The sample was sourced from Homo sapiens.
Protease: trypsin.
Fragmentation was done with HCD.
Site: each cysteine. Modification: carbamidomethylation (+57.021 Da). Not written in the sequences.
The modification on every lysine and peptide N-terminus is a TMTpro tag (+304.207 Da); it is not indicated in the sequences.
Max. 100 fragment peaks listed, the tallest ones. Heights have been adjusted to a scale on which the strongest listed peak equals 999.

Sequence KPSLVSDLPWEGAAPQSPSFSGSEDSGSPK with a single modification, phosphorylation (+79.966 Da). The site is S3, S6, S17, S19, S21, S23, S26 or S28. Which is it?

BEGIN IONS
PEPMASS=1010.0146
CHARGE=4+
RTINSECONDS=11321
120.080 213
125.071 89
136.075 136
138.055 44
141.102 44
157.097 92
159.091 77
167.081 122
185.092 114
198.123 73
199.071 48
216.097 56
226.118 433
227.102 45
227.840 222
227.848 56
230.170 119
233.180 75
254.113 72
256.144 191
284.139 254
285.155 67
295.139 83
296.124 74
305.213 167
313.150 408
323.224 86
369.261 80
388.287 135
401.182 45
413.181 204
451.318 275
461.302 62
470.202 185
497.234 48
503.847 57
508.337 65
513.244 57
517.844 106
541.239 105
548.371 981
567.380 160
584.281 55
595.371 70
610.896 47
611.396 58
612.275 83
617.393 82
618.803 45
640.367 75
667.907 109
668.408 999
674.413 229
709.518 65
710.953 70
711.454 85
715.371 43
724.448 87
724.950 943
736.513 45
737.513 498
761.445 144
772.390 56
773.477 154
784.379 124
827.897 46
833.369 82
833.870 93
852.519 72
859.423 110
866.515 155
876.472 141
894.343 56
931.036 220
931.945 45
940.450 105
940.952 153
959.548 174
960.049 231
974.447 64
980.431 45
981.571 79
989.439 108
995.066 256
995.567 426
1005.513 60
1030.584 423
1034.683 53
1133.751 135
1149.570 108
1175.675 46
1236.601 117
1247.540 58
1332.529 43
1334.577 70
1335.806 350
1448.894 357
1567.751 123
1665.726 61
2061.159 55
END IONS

The signal assigned to y3 at 715.371 and y4 at 772.390 is compatible with S28 and not with S26. The observation of y4 at 772.390, y5 at 859.423 and y6 at 974.447 is consistent with S28 and inconsistent with S23. The modification must be on S28, not on S21, to fit y5 at 859.423, y6 at 974.447 and y9 at 1247.540. The position is S28, as in KPSLVSDLPWEGAAPQSPSFSGSEDSGS[Phospho]PK.

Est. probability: 99%
Annotated peaks: immonium F = 120.08, internal-PS-CO = 157.10, immonium W = 159.09, internal-PS-H2O = 167.08, internal-PS = 185.09, internal-PQ-CO = 198.12, internal-QS = 216.10, internal-PQ = 226.12, internal-PW-CO = 256.14, internal-PW = 284.14, internal-PQS-H2O = 295.14, intact tag = 305.21, internal-PQS = 313.15, b1²⁺ = 369.26, internal-PWE = 413.18, y1 = 451.32, b3²⁺ = 461.30, internal-PWEG = 470.20, internal-PQSPS = 497.23, b4²⁺ = 517.84, internal-PWEGA = 541.24, y2 = 548.37, b5²⁺ = 567.38, b6²⁺ = 610.90, b6²⁺ isotope = 611.40, internal-PWEGAA = 612.28, y3-H3PO4 = 617.39, y10-H3PO4²⁺ = 618.80, b7²⁺ = 668.41, y4-H3PO4 = 674.41, a1 = 709.52, y3 = 715.37, b8²⁺ = 724.95, b1 = 737.51, y5-H3PO4 = 761.45, y4 = 772.39, b9²⁺ = 773.48, y13-H3PO4²⁺ = 784.38, y14-H3PO4²⁺ = 827.90, y13²⁺ = 833.37, y13²⁺ isotope = 833.87, y5 = 859.42, b10²⁺ = 866.52, y6-H3PO4 = 876.47, b11²⁺ = 931.04, y16-H3PO4²⁺ = 940.45, y16-H3PO4²⁺ isotope = 940.95, b12²⁺ = 959.55, b12²⁺ isotope = 960.05, y6 = 974.45, y16-H2O²⁺ = 980.43, y16²⁺ = 989.44, b13²⁺ = 995.07, b13²⁺ isotope = 995.57, precursor-H2O⁴⁺ = 1005.51, b14²⁺ = 1030.58, b4 = 1034.68, b5 = 1133.75, y9-H3PO4 = 1149.57, y10-H3PO4 = 1236.60, y9 = 1247.54, y10 = 1334.58, b7 = 1335.81, b8 = 1448.89, y13-H3PO4 = 1567.75, y13 = 1665.73